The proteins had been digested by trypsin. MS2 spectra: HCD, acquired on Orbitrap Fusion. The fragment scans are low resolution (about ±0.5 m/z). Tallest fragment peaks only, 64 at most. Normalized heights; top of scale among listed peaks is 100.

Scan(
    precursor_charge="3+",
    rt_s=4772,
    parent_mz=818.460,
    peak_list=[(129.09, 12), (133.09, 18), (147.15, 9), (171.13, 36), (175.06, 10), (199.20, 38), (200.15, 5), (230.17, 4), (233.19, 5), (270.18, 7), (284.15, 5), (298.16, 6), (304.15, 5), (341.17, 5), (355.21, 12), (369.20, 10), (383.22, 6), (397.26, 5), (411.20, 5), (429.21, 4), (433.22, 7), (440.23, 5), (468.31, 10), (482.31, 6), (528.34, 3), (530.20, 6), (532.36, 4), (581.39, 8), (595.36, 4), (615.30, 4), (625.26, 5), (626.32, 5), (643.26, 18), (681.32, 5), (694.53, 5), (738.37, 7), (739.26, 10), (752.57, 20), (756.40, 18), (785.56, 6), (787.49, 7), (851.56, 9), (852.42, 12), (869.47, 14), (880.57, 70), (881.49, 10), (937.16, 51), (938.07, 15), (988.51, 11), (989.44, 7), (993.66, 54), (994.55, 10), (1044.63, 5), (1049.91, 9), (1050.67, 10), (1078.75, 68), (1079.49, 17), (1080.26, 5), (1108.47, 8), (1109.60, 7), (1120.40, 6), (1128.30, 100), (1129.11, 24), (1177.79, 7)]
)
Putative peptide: VVVGLLLGEVIRTN[Deamidated]ELKADEER
Assignment confidence: likely
Observed mass: 2452.358 Da
Assignments:
mz,ion
171.13,a2
175.06,y1
199.20,b2
270.18,a3
298.16,b3
304.15,y2
355.21,b4
433.22,y3
468.31,b5
530.20,y4-H2O
581.39,b6
681.32,y11^2+
694.53,b7
752.57,y20^3+
787.49,y13^2+
852.42,y14^2+ or a9
880.57,b9 or y15^2+
937.16,y16^2+
993.66,y17^2+
1049.91,y18^2+
1078.75,y19^2+
1128.30,y20^2+
1177.79,y21^2+